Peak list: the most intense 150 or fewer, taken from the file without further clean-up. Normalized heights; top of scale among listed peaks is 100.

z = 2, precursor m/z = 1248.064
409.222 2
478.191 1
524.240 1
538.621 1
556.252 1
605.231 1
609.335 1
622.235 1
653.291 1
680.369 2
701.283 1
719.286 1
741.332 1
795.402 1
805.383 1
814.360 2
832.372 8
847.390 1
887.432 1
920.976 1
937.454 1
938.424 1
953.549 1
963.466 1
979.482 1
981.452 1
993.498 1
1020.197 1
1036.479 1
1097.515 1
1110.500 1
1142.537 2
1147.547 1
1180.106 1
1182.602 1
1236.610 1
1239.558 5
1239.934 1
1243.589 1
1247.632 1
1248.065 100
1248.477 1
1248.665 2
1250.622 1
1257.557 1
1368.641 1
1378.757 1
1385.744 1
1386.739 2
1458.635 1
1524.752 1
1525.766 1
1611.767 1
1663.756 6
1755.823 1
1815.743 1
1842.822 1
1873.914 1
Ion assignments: b4 524.24, y4 556.25, b5 653.29, b8 938.42, y9-H2O 1110.50, b10-H2O 1147.55, b11 1236.61, precursor-NH3++ 1239.56, precursor++ 1248.07, y12 1458.64, y15 1755.82, y16 1842.82
Best match: NFYVESPTVQAMTEQDVAM(+15.99)YR (prob. 0.75); else NFYVESPTVQAM(+15.99)TEQDVAMYR (prob. 0.10)
Localization is not certain.

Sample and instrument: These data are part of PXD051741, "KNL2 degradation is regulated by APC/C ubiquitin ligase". The origin of the sample is Arabidopsis thaliana. Conditions of this sample: extract: IgG bead affinity purification, in-gel tryptic digest. Cleaved with trypsin. The data come from maXis.